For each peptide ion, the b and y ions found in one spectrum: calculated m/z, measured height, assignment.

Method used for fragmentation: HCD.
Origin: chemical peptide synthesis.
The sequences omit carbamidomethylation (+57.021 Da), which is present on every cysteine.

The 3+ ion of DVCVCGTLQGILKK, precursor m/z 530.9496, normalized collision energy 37
(147.113, 4399) [y(1)]; (215.103, 5400) [b(2)]; (275.208, 6099) [y(2)]; (279.702, 300) [y(5)++]; (343.732, 300) [y(6)++]
(375.133, 3799) [b(3)]; (388.292, 6299) [y(3)]; (400.274, 500) [y(7)++]; (450.797, 300) [y(8)++]; (474.202, 500) [b(4)]
(479.308, 1100) [y(9)++]; (501.376, 1500) [y(4)]; (558.397, 10000) [y(5)]; (559.324, 6699) [y(10)++]; (608.858, 1899) [y(11)++]
(686.456, 4900) [y(6)]; (688.873, 2700) [y(12)++]; (792.302, 300) [b(7)]; (799.540, 3999) [y(7)]; (900.588, 2100) [y(8)]
(957.609, 8799) [y(9)]; (1117.640, 9902) [y(10)]; (1216.708, 400) [y(11)]

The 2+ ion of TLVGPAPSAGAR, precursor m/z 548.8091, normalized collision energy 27
(215.139, 8901) [b(2)]; (279.653, 700) [y(6)++]; (314.207, 1600) [b(3)]; (363.698, 4600) [y(8)++]; (371.229, 1000) [b(4)]
(392.209, 2600) [y(9)++]; (441.743, 3301) [y(10)++]; (461.247, 200) [y(5)]; (498.285, 200) [y(11)++]; (539.319, 100) [b(6)]
(558.299, 4299) [y(6)]; (629.337, 500) [y(7)]; (726.389, 5400) [y(8)]; (783.411, 10000) [y(9)]; (882.479, 4199) [y(10)]

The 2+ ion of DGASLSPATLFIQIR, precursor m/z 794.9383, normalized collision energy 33
(173.056, 900) [b(2)]; (175.119, 500) [y(1)]; (244.093, 1600) [b(3)]; (288.203, 300) [y(2)]; (331.125, 1200) [b(4)]
(416.262, 700) [y(3)]; (444.209, 300) [b(5)]; (529.346, 700) [y(4)]; (529.821, 700) [y(9)++]; (531.241, 500) [b(6)]
(573.338, 300) [y(10)++]; (676.414, 1300) [y(5)]; (789.498, 700) [y(6)]; (890.546, 1000) [y(7)]; (961.583, 700) [y(8)]
(1058.636, 10000) [y(9)]; (1145.668, 5601) [y(10)]; (1258.752, 800) [y(11)]; (1345.784, 400) [y(12)]

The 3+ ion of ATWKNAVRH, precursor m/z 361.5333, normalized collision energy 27
(156.077, 4399) [y(1)]; (173.092, 1801) [b(2)]; (241.645, 400) [y(4)++]; (298.667, 300) [y(5)++]; (312.178, 2100) [y(2)]
(362.714, 4800) [y(6)++]; (411.246, 1801) [y(3)]; (455.754, 6299) [y(7)++]; (464.262, 300) [b(8)++]; (482.283, 2600) [y(4)]
(506.278, 4500) [y(8)++]; (596.326, 10000) [y(5)]; (601.309, 400) [b(5)]; (672.346, 300) [b(6)]; (724.421, 4399) [y(6)]